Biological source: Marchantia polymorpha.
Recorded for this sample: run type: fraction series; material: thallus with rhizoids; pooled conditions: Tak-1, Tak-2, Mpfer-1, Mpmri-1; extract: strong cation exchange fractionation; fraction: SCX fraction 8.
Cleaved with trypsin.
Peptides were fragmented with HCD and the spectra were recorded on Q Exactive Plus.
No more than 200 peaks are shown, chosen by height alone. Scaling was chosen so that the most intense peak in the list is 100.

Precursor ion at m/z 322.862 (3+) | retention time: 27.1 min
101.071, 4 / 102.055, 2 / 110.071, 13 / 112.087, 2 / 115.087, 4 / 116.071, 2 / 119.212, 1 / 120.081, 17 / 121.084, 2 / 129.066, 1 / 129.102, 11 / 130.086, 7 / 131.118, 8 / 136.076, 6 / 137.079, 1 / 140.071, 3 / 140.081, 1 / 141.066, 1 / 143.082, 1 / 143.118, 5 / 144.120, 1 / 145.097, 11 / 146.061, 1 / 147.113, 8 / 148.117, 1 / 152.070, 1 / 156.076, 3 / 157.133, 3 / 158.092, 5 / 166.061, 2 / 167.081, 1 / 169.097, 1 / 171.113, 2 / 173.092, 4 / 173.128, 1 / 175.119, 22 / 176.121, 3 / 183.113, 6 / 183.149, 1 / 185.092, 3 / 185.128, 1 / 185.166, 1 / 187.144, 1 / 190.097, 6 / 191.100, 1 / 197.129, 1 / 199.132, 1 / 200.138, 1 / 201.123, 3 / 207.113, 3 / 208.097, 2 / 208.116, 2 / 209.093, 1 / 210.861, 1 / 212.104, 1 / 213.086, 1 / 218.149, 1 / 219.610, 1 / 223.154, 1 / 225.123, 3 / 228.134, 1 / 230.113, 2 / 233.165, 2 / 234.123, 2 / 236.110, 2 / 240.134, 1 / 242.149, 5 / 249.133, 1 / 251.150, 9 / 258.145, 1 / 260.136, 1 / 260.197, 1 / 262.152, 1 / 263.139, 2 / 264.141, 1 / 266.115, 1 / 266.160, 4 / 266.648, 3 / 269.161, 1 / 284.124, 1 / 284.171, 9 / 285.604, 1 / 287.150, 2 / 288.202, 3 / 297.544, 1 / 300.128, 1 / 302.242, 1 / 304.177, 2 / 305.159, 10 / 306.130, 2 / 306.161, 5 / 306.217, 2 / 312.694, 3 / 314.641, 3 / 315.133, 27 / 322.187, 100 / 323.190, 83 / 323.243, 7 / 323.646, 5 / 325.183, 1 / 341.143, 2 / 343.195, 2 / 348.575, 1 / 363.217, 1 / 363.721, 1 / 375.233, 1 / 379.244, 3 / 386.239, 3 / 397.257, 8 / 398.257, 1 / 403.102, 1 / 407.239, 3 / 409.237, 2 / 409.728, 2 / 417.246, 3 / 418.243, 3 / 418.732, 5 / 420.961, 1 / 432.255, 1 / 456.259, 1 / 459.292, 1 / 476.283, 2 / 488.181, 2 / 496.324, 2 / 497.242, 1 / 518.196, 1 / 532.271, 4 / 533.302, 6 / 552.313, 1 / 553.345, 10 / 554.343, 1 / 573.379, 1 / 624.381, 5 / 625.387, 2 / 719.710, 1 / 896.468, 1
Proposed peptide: LQTAGVLHK
Reliability: 0.99
Modified residues: none; Molecular formula: C43H75N13O12; Matched intensity: 20%; Backbone bonds with an ion: 7 of 8; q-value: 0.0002; Protein match: peptidyl-tRNA hydrolase (AXG93_3017s1200, A0A176WGJ6); Position in protein: 181-189; Neutral mass: 965.564 Da
Ions assigned: 101.071: imm(Q) | 110.071: imm(H) | 129.102: y1-H2O | 130.086: y1-NH3 | 147.113: y1 | 148.117: y1 M+1 | 199.132: y3^2 | 212.104: int. TAG-H2O | 225.123: b2-NH3 | 228.134: int. AGV | 230.113: int. TAG | 242.149: b2 | 266.160: y2-H2O | 284.171: y2 | 304.177: y6-NH3^2 | 312.694: y6^2 | 325.183: b3-H2O | 343.195: b3 | 363.217: y7^2 | 379.244: y3-H2O | 397.257: y3 | 398.257: y3 M+1 | 407.239: int. GVLH | 418.243: y8-H2O^2 | 418.732: y8-NH3^2 | 496.324: y4 | 552.313: b6-H2O | 553.345: y5 | 554.343: y5 M+1 | 624.381: y6 | 625.387: y6 M+1